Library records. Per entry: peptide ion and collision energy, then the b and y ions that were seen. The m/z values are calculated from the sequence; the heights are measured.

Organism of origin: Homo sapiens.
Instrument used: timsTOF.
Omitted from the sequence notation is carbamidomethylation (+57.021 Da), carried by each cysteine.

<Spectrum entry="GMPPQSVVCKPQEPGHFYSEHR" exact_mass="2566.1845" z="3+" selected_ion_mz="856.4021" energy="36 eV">
<Mz>565.262 691.316 697.334 719.844 742.339 768.371 935.936 985.471 1032.465 1093.016 1141.542 1190.069</Mz>
<I>41 16 66 58 68 35 75 55 28 36 67 100</I>
<ann>"y(9)++" "y(5)+" "b(7)+" "b(13)++" "y(12)++" "b(14)++" "y(15)++" "y(16)++" "y(8)+" "y(18)++" "y(19)++" "y(20)++"</ann>
</Spectrum>

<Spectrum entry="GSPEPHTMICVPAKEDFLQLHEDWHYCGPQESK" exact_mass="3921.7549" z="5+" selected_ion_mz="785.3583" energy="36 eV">
<Mz>234.145 468.209 484.711 553.240 588.299 605.268 645.320 646.280 703.793 753.366 805.351 837.356 948.935 950.440 968.414 1005.477 1110.471 1145.005</Mz>
<I>94 100 9 67 96 57 12 59 81 49 74 51 34 45 63 52 45 86</I>
<ann>"y(2)+" "b(5)+" "y(8)++" "y(9)++" "y(5)+" "b(6)+" "y(6)+" "y(10)++" "y(11)++" "b(14)++" "y(7)+" "b(8)+" "b(17)++" "b(9)+" "y(8)+" "b(18)++" "b(10)+" "y(18)++"</ann>
</Spectrum>

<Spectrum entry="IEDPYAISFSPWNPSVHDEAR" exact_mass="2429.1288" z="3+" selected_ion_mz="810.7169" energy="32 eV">
<Mz>358.161 455.723 490.226 618.277 627.284 689.314 697.826 802.398 814.876 871.418 910.438 988.469 1036.995 1159.030</Mz>
<I>94 99 58 53 93 45 56 24 61 100 63 48 33 77</I>
<ann>"b(3)+" "y(8)++" "y(4)+" "b(5)+" "y(5)+" "b(6)+" "y(12)++" "b(7)+" "y(14)++" "y(15)++" "y(8)+" "y(17)++" "y(18)++" "y(20)++"</ann>
</Spectrum>

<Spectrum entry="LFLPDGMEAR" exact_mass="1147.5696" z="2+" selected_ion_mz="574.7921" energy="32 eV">
<Mz>246.156 261.160 375.199 471.297 563.261 678.288 775.340 888.424 1035.493</Mz>
<I>36 44 25 47 43 18 100 31 18</I>
<ann>"y(2)+" "b(2)+" "y(3)+" "b(4)+" "y(5)+" "y(6)+" "y(7)+" "y(8)+" "y(9)+"</ann>
</Spectrum>

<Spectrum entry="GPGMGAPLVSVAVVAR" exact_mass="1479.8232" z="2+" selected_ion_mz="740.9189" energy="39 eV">
<Mz>212.103 343.143 400.165 471.202 515.330 568.255 614.398 681.339 701.430 780.407 800.499 867.439 913.583 966.508 1010.636 1037.545 1081.673 1138.694 1326.756</Mz>
<I>43 30 28 55 30 47 34 54 100 29 58 19 29 25 97 28 56 24 5</I>
<ann>"b(3)+" "b(4)+" "b(5)+" "b(6)+" "y(5)+" "b(7)+" "y(6)+" "b(8)+" "y(7)+" "b(9)+" "y(8)+" "b(10)+" "y(9)+" "b(11)+" "y(10)+" "b(12)+" "y(11)+" "y(12)+" "y(14)+"</ann>
</Spectrum>

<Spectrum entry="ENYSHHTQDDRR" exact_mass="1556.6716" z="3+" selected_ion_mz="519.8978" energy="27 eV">
<Mz>331.220 407.156 464.223 499.210 532.753 561.274 576.269 657.800 689.333 714.822 768.306 790.380 869.354 1112.439</Mz>
<I>25 31 34 72 15 30 100 91 36 44 14 18 13 12</I>
<ann>"y(2)+" "b(3)+" "y(7)++" "b(8)++" "y(8)++" "y(4)+" "y(9)++" "y(10)++" "y(5)+" "y(11)++" "b(6)+" "y(6)+" "b(7)+" "b(9)+"</ann>
</Spectrum>